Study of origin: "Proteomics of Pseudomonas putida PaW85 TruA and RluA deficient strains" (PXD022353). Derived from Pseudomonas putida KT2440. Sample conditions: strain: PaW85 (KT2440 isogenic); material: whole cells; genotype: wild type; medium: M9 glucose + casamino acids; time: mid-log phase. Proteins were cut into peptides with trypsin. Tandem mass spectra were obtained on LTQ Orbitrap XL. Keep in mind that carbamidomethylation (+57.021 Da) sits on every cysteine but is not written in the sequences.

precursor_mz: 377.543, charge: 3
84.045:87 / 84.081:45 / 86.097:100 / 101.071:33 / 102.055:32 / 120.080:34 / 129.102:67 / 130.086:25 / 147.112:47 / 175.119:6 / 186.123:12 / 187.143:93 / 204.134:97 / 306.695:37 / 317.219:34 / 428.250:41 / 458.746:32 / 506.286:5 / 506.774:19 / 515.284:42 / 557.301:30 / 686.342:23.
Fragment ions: y1 +K at 147.112; y2 +G at 204.134; y3 +L at 317.219; y8²⁺ at 458.746; y9²⁺ +L at 515.284; b3²⁺ +TLR at 186.123; b5 +DA at 557.301; b6 +E at 686.342; y1-H2O at 129.102; y1-NH3 at 130.086; y4-NH3 at 428.250; y9-H2O²⁺ at 506.286; y9-NH3²⁺ at 506.774; a2 at 187.143; imm E-H2O at 84.045; imm K-NH3 at 84.081; imm L/I at 86.097; imm Q at 101.071; imm E at 102.055
Proposed sequence: TLRDAEQLGK - confident
Formula: C47H83N15O17
Bonds covered: 8 of 9
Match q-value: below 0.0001
Taxon: Pseudomonas putida
Residues the ladder does not order: D4-A5